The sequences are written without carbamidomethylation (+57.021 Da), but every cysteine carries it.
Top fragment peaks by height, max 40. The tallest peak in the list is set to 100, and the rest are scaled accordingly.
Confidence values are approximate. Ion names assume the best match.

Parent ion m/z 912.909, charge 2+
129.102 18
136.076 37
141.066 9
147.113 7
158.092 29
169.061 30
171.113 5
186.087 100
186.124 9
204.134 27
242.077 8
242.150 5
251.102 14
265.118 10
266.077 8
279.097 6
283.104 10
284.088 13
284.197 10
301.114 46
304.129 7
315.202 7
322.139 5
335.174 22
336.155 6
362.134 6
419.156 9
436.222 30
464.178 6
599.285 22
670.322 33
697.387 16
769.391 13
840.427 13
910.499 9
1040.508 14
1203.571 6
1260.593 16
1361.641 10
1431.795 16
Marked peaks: 186.087 (b2), 301.114 (b3), 136.076 (imm(Y)), 670.322 (y6), 436.222 (y4), 169.061 (b2-NH3), 158.092 (a2), 204.134 (y2), 335.174 (y3), 599.285 (y5), 129.102 (y1-H2O), 1260.593 (y12), 1040.508 (y10), 251.102 (internal DY-CO), 769.391 (y7), 284.088 (b3-NH3), 840.427 (y8), 265.118 (internal YT), 1361.641 (y13), 283.104 (b3-H2O), 186.124 (y2-H2O), 304.129 (internal YTG-H2O), 147.113 (y1), 279.097 (internal DY), 1203.571 (y11), 336.155 (internal AYT), 464.178 (b4), 171.113 (internal AV), 242.150 (internal AAV), 322.139 (internal YTG)
Sequence: NADYTGYEAAVAYTMGK
How sure: firm
Other contenders: none found
Modified residues: none | Elemental formula: C80H117N19O28S | Calculated monoisotopic mass: 1823.8036 Da | Share of listed intensity explained: 85% | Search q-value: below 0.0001 | Protein: Major outer membrane protein OmpU (ompU, B6END2) | Location: 240-256 | Measured neutral mass: 1823.803 Da

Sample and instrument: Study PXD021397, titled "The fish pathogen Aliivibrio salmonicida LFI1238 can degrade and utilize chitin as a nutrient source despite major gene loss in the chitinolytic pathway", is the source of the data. Sample origin: Aliivibrio salmonicida LFI1238. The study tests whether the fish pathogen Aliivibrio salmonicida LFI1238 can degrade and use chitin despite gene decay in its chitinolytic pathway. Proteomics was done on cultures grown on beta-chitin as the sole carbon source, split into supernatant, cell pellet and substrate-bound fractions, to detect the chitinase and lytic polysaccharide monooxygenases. Sample details: strain: LFI1238; medium: minimal medium with 1% beta-chitin as sole carbon source; time: mid-exponential phase. The sample was digested using trypsin. Fragmentation was carried out by HCD, with Q Exactive as the instrument.